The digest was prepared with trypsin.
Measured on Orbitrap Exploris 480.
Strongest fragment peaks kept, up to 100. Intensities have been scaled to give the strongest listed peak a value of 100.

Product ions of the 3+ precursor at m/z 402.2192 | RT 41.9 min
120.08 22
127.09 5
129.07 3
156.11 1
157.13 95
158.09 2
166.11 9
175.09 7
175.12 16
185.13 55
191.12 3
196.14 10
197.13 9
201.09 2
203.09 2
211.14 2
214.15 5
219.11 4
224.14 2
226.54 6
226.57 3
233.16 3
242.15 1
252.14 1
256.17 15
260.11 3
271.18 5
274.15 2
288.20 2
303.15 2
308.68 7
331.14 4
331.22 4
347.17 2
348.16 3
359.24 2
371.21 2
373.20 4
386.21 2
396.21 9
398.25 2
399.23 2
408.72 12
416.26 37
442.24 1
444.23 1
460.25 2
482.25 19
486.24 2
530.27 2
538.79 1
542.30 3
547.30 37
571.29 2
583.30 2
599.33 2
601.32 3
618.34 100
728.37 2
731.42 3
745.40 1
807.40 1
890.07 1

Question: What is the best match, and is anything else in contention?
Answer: QIFAELGDRR
Match confidence: secure

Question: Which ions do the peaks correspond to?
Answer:
F immonium 120.08
y8 2+ 482.25
y1 175.12
y7 2+ 408.72
precursor-H2O 3+ 396.21
y2 2+ 166.11
y5 2+ 308.68
a2 214.15
y6 2+ 373.20
y2 331.22
internal FAE 348.16
y4-NH3 486.24
b3-H2O 371.21
y6-NH3 728.37
b2-H2O 224.14
b5-H2O 571.29
y1-NH3 158.09
b4 460.25
y5-NH3 599.33
y4 2+ 252.14
b2 242.15
b4-H2O 442.24
y6 745.40
y9 2+ 538.79
Apparently also in the isolation window: ALAMGALR (2+, m/z 401.73): b2 185.13, b3 256.17, y2 288.20, y3 359.24, y4 416.26, b5 444.23, y5 547.30, y6 618.34, y7 731.42